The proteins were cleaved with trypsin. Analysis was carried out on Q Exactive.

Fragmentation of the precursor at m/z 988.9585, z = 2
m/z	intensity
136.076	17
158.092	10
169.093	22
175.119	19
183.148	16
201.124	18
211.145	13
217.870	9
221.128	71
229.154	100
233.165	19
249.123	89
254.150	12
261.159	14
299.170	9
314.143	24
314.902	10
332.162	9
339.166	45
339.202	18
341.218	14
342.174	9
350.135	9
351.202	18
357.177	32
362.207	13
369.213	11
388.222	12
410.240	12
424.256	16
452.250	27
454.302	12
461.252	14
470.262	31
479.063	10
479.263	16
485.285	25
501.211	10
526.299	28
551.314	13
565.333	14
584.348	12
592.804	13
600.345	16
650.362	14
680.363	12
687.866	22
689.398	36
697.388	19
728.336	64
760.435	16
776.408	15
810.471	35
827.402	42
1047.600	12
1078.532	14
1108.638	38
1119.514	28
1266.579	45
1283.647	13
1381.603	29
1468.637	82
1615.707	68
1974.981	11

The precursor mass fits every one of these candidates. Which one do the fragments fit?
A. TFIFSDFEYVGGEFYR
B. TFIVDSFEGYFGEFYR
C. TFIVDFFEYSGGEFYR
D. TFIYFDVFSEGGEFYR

A = TFIFSDFEYVGGEFYR.

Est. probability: 99%
Peak labels:
immonium Y: 136.076
y1-NH3: 158.092
y1: 175.119
a2: 221.128
b2: 249.123
internal FSD: 350.135
b3: 362.207
y6: 728.336
y7: 827.402
y9: 1119.514
y10: 1266.579
y11: 1381.603
y12: 1468.637
y13: 1615.707